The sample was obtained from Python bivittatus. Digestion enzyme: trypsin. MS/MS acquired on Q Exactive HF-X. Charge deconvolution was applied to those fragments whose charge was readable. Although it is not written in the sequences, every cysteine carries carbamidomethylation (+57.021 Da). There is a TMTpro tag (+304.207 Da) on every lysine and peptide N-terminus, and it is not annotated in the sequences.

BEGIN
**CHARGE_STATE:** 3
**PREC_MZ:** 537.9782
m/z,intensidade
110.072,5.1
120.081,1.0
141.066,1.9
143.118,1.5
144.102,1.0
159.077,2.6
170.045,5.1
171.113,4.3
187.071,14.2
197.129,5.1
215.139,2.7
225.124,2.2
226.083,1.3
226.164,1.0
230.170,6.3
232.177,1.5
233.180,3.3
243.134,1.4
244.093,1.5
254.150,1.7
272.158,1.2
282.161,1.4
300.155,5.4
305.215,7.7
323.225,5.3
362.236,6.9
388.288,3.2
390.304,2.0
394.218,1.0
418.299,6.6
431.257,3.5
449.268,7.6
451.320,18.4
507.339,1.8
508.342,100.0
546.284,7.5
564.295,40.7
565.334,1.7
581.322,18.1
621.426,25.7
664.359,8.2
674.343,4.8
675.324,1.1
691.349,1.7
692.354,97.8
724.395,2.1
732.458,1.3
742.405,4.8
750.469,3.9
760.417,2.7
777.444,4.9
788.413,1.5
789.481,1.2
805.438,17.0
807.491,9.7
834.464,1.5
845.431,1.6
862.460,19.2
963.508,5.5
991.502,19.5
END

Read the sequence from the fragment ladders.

Charge 3+ and m/z 537.9782 put the neutral mass of the precursor at 1610.913 Da.

y fragments, read from the C-terminus, starting with one water and one proton (19.018):
y1 451.320: +432.302 = K(+304.21)
y2 508.342: +57.022 = G
y3 621.426: +113.084 = L/I
y4 750.469: +129.043 = E
y5 807.491: +57.022 = G
How far from the last y ion to MH+? 804.43 = a gap of unknown composition

Start at 1.007 (a proton) and follow the b series from the N-terminus:
b1 362.236: +361.229 = G with the terminal +304.21
b2 449.268: +87.032 = S
b3 564.295: +115.027 = D
b4 692.354: +128.059 = Q
b5 805.438: +113.084 = L/I
b6 862.460: +57.022 = G
b7 991.502: +129.042 = E
End of the b ladder to MH+ - H2O: 602.41 = a gap of unknown composition

We match the spectrum to GSDQLGELGK, calculated mass 1610.912 Da. The ladders do not distinguish L from I.

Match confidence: confident
Matched peaks:
int. LG-CO: 143.118
int. GE-CO: 159.077
int. LG: 171.113
int. GE: 187.071
int. EL-CO: 215.139
int. EL-H2O: 225.124
y1(2+): 226.164
int. EL: 243.134
int. DQ: 244.093
int. LGE: 300.155
whole tag: 305.215
b1: 362.236
b2-H2O: 431.257
b2: 449.268
y1: 451.320
y2: 508.342
b3-H2O: 546.284
b3: 564.295
y3: 621.426
a4: 664.359
b4-H2O: 674.343
b4-NH3: 675.324
b4: 692.354
y4-H2O: 732.458
y4: 750.469
a5: 777.444
b5-NH3: 788.413
y5-H2O: 789.481
b5: 805.438
y5: 807.491
a6: 834.464
b6-NH3: 845.431
b6: 862.460
a7: 963.508
b7: 991.502